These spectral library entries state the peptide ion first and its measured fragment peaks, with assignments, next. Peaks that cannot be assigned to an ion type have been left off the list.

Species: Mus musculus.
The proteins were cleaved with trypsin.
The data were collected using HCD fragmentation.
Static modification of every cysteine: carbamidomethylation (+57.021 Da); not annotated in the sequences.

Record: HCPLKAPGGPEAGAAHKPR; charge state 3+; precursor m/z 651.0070
175.119;60 = y1
270.102;133 = a2
272.171;173 = y2
298.096;999 = b2
337.200;77 = int(AHK)
339.237;100 = int(PLK)
363.214;223 = int(HKP)
371.176;64 = int(CPL)
400.268;79 = y3
404.234;75 = y8 2+
410.275;202 = int(PLKA)
517.282;131 = y10 2+
537.328;97 = y4
545.787;68 = y11 2+
605.325;139 = y18 3+
608.364;82 = y5
622.828;535 = y13 2+
658.348;171 = y14 2+
679.398;76 = y6
689.354;131 = b6-H2O
707.368;62 = b6
722.390;105 = y15 2+
736.421;301 = y7
807.457;214 = y8
827.462;882 = y17 2+
907.479;189 = y18 2+
918.467;66 = b9
936.499;62 = y9
1033.550;119 = y10
1090.583;65 = y11
1147.594;102 = y12
1244.645;542 = y13
1315.677;118 = y14
Confidence: 0.99

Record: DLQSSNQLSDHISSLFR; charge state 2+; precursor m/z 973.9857
175.119;417 = y1
201.123;483 = a2
216.098;99 = int(QS)
229.117;276 = b2
322.186;211 = y2
357.175;296 = b3
417.174;97 = int(QSSN)
426.197;104 = b4-H2O
435.273;135 = y3
444.206;226 = b4
513.232;114 = b5-H2O
522.304;231 = y4
609.334;812 = y5
627.277;115 = b6-H2O
645.284;116 = b6
708.866;137 = y12 2+
722.424;321 = y6
752.380;277 = y13 2+
756.320;99 = b7-NH3
773.343;197 = b7
795.896;413 = y14 2+
850.921;147 = y15-H2O 2+
851.414;358 = y15-NH3 2+
859.478;636 = y7
859.933;370 = y15 2+
869.397;98 = b8-NH3
886.417;174 = b8
964.980;369 = parent-H2O 2+
965.472;985 = parent-NH3 2+
1061.535;999 = y9
1174.618;552 = y10
1225.537;230 = b11
1285.645;106 = y11-NH3
1302.670;284 = y11
1338.629;180 = b12
1416.714;370 = y12
1503.746;355 = y13
1573.759;101 = y14-NH3
1590.778;614 = y14
Confidence: 0.99

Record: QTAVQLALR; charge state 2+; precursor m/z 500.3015
72.081;408 = imm. V
74.061;103 = imm. T
84.045;158 = imm. Q-NH3
86.097;999 = imm. L/I
101.071;145 = a1
158.092;105 = y1-NH3
175.119;464 = y1
212.102;75 = b2-H2O
213.085;93 = b2-NH3
288.201;101 = y2
472.319;65 = y4
491.300;212 = parent-H2O 2+
491.791;62 = parent-NH3 2+
600.384;104 = y5
623.335;75 = b6-H2O
770.475;71 = y7
Confidence: 0.99